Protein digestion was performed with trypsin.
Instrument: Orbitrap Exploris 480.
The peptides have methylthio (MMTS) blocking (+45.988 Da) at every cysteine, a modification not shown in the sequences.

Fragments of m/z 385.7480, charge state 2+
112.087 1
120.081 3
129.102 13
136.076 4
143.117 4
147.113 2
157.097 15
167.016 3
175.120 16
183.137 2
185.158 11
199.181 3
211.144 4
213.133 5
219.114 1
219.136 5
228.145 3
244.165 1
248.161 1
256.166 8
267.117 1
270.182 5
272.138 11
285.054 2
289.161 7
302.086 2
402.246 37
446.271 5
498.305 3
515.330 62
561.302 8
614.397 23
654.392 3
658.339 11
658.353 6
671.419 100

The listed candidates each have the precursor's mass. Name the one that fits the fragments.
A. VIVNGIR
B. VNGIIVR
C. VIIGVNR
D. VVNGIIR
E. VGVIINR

E, that is, VGVIINR.

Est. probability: 0.99
Ion assignments: Imm-R-NH3 112.087, a2 129.102, b2 157.097, y1 175.120, b3 256.166, int. GVI 270.182, y2-NH3 272.138, y2 289.161, y3 402.246, y4-NH3 498.305, y4 515.330, y5 614.397, y6-NH3 654.392, y6 671.419